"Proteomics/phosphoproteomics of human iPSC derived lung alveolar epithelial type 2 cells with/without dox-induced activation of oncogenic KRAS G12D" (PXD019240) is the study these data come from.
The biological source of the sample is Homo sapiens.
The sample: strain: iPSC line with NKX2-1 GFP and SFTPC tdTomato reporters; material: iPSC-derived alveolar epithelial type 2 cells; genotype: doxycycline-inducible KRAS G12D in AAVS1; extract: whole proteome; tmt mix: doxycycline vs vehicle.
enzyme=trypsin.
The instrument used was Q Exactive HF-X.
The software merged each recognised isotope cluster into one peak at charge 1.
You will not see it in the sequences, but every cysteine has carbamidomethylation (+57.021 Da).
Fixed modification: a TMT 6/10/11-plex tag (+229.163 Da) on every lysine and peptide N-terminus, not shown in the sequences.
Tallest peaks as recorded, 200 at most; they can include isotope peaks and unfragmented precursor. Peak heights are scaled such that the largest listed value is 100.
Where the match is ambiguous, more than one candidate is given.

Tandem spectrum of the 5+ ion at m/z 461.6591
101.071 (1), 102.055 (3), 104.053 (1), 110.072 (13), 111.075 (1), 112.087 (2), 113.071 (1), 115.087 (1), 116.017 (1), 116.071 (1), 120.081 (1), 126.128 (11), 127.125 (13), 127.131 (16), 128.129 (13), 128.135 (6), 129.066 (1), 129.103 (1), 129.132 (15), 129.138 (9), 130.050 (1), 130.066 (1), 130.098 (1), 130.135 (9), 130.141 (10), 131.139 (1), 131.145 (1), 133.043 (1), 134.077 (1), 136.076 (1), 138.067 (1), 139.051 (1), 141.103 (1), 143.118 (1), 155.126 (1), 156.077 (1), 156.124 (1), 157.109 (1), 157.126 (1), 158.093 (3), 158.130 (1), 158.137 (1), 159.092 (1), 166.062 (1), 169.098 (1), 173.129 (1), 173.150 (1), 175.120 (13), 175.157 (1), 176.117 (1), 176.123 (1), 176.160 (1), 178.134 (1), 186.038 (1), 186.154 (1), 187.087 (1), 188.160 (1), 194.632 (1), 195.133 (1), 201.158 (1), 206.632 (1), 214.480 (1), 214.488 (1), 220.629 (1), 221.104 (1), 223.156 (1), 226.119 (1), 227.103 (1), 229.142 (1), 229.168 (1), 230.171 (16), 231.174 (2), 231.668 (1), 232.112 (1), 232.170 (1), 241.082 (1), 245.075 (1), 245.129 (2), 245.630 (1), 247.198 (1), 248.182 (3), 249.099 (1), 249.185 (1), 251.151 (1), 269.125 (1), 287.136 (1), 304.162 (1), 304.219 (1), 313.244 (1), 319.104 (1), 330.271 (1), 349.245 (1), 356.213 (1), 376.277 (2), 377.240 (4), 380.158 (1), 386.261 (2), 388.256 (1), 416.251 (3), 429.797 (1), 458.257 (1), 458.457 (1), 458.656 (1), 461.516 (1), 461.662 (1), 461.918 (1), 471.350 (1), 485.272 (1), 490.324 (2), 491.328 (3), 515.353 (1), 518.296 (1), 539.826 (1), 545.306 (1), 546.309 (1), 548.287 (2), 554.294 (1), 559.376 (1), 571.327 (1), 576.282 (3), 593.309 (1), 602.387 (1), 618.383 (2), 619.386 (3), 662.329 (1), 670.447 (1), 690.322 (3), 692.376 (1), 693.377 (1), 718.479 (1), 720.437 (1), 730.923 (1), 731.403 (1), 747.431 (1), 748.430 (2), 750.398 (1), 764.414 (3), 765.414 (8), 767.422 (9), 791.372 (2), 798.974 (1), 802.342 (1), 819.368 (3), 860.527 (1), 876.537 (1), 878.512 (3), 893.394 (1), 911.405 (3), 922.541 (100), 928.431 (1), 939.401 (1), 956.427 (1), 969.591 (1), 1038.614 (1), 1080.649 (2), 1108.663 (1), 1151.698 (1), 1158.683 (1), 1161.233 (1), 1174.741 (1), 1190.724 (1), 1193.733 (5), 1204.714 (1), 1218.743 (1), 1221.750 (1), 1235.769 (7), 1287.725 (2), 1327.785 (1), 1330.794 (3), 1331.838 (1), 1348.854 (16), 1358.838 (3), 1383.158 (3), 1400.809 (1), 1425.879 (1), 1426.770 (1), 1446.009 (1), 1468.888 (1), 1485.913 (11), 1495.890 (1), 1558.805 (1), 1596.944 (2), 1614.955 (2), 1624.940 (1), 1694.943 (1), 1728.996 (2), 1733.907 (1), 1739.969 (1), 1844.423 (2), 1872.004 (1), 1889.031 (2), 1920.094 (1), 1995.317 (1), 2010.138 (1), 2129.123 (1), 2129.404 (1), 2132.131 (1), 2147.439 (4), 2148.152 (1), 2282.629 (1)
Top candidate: WCNEHLKCVSKR
Probability correct: 99%
Close rivals: -
Elemental formula: C92[13C]12H169N26[15N]3O25S2
Calculated monoisotopic mass: 2303.2599 Da
Mass error: -0.4 ppm
From protein: Filamin-A (FLNA, P21333)
Position in protein: 52-63
Taxon: Homo sapiens
Neutral mass: 2303.259 Da
Assignments:
175.120	y1
718.479	y4
878.512	y5
1235.769	y6
618.383	y6^2
1348.854	y7
1485.913	y8
1614.955	y9
1728.996	y10
1889.031	y11
416.251	b1
576.282	b2
690.322	b3
819.368	b4
956.427	b5
1426.770	b7
157.109	y1-18
158.093	y1-17
515.353	y2-17
602.387	y3-17
1218.743	y6-17
1331.838	y7-17
1468.888	y8-17
1596.944	y9-18
798.974	y9-18^2
1872.004	y11-17
802.342	b4-17
939.401	b5-17
388.256	a1
548.287	a2
662.329	a3
791.372	a4
928.431	a5
458.257	parent-17^5
461.662	parent^5
102.055	imm. E
110.072	imm. H
112.087	imm. R-17
133.043	imm. C(cam)
159.092	imm. W
230.171	cleaved tag
126.128	tag reporter
127.125	tag reporter
127.131	tag reporter
128.129	tag reporter
128.135	tag reporter
129.132	tag reporter
129.138	tag reporter
130.135	tag reporter
130.141	tag reporter
131.139	tag reporter
131.145	tag reporter
111.075	imm. H 13C
176.123	y1 13C
231.174	cleaved tag 13C
458.457	parent-17^5 13C
458.656	parent-17^5 13C2